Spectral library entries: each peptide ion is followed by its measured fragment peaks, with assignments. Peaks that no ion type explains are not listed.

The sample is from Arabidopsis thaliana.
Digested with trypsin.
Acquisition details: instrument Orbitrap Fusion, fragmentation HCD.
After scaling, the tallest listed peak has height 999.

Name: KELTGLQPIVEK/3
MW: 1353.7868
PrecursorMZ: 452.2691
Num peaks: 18
101.071 266 imm Q
129.102 176 y1-H2O
130.086 94 y1-NH3
147.112 264 y1
183.148 348 internal-PI-CO
211.144 414 internal-PI
240.133 77 b2-H2O
293.182 281 y5++
310.212 226 internal-PIV
371.231 100 b3
375.223 462 y3
434.251 217 b8++
511.288 153 b5-H2O
529.298 535 b5
585.362 999 y5
624.374 138 b6-H2O
642.383 295 b6
696.395 145 y6-NH3
ID confidence: confident